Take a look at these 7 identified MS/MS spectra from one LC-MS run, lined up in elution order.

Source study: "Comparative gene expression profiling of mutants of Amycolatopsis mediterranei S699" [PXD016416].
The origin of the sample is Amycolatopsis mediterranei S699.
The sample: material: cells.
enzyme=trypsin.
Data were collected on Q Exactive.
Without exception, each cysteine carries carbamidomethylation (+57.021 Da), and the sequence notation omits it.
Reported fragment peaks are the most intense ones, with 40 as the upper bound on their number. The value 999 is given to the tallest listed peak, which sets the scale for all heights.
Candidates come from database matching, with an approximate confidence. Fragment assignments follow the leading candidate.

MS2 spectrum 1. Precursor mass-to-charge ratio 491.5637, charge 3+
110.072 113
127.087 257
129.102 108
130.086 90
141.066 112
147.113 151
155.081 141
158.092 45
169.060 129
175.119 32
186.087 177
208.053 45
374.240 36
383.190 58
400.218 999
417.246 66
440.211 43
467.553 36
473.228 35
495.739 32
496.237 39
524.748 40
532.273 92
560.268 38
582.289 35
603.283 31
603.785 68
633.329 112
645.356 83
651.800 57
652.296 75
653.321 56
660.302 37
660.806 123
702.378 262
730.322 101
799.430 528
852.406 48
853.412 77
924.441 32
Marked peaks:
mz,ion
147.113,y1
374.240,y4
852.406,y8
155.081,b2
129.102,y1-H2O
130.086,y1-NH3
127.087,a2
110.072,immonium H
ID: GPNSAGHGYEEAGVK 0.90
Calculated mass: 1471.6692 Da | Taxon: Amycolatopsis mediterranei

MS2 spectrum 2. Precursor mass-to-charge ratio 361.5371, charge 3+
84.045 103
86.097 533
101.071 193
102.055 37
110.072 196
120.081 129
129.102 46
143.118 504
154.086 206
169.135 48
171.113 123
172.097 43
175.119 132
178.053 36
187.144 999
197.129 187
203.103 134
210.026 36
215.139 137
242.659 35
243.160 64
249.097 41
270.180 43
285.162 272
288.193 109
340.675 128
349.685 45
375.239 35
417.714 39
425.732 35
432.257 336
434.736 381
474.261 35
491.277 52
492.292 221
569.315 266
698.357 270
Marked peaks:
mz,ion
175.119,y1
375.239,y3
432.257,y4
569.315,y5
285.162,y5++
698.357,y6
349.685,y6++
434.736,y8++
491.277,y9++
215.139,b2
340.675,y6-H2O++
425.732,y8-H2O++
197.129,b2-H2O
187.144,a2
143.118,int LG-CO
171.113,int LG
84.045,immonium E-H2O
86.097,immonium L/I
102.055,immonium E
110.072,immonium H
ID: TLGIEHGTVR 0.99
Calculated mass: 1081.5880 Da | Taxon: Amycolatopsis mediterranei

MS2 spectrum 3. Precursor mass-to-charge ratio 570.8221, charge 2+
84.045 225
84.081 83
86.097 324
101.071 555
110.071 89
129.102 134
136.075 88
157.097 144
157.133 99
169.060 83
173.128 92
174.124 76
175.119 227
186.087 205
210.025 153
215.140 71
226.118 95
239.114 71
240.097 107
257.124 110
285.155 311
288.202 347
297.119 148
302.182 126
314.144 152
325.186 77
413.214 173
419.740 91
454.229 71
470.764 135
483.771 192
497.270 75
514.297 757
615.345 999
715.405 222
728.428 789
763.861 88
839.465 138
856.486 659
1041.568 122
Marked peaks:
mz,ion
175.119,y1
288.202,y2
514.297,y4
615.345,y5
728.428,y6
856.486,y7
1041.568,y9
157.097,b2
285.155,b3
413.214,b4
497.270,y4-NH3
839.465,y7-NH3
419.740,y7-H2O++
483.771,y8-H2O++
129.102,a2
186.087,int GQ
215.140,int IT
257.124,int QQ
314.144,int GQQ
84.045,immonium E-H2O
86.097,immonium L/I
101.071,immonium Q
ID: VGQQITPELR 0.99
Calculated mass: 1139.6299 Da | Taxon: Amycolatopsis mediterranei

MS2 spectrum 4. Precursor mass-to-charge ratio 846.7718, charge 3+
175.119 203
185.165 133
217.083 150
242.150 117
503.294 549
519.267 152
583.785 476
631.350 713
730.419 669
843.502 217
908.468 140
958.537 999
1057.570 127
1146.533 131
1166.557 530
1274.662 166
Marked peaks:
mz,ion
175.119,y1
503.294,y4
631.350,y5
730.419,y6
843.502,y7
958.537,y8
242.150,b2
908.468,b8
519.267,b9++
1166.557,b10
583.785,b10++
217.083,int TD
ID: IQVEHTVTEEVTDVDLVQSQLR 0.90
Calculated mass: 2537.2973 Da | Taxon: Amycolatopsis mediterranei

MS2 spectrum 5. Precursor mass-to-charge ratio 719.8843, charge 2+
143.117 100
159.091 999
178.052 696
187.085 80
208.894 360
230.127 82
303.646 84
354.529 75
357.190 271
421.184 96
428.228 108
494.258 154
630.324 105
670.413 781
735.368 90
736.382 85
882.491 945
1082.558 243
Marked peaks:
mz,ion
670.413,y6
882.491,y8
1082.558,y10
357.190,b3
428.228,b4
143.117,a2
494.258,int PDPAL
159.091,immonium W
ID: GLWAEPDPALLEK 0.90
Calculated mass: 1437.7504 Da | Taxon: Amycolatopsis mediterranei

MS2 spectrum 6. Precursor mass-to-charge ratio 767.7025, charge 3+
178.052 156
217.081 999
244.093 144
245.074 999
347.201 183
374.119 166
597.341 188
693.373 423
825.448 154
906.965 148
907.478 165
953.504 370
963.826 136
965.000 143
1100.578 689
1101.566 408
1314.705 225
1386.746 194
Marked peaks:
mz,ion
347.201,y3
597.341,y5
825.448,y7
953.504,y8
1100.578,y9
1314.705,y11
693.373,y12++
245.074,b2
374.119,b3
217.081,a2
244.093,int DQ
ID: DEEDADQLATLFQLDHLATR 0.90
Calculated mass: 2300.0921 Da | Taxon: Amycolatopsis mediterranei

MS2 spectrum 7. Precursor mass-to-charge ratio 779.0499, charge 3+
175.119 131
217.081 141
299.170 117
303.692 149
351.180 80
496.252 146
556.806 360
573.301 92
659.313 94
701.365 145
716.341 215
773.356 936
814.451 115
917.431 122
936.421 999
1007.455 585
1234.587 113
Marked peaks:
mz,ion
175.119,y1
496.252,y4
659.313,y5
716.341,y6
773.356,y7
936.421,y8
1007.455,y9
1234.587,y11
217.081,b2
917.431,b9
299.170,int LAN
573.301,int PGYAAL
ID: TDPGYAALQLANLAYGGYFSSR 0.90
Calculated mass: 2334.1281 Da | Taxon: Amycolatopsis mediterranei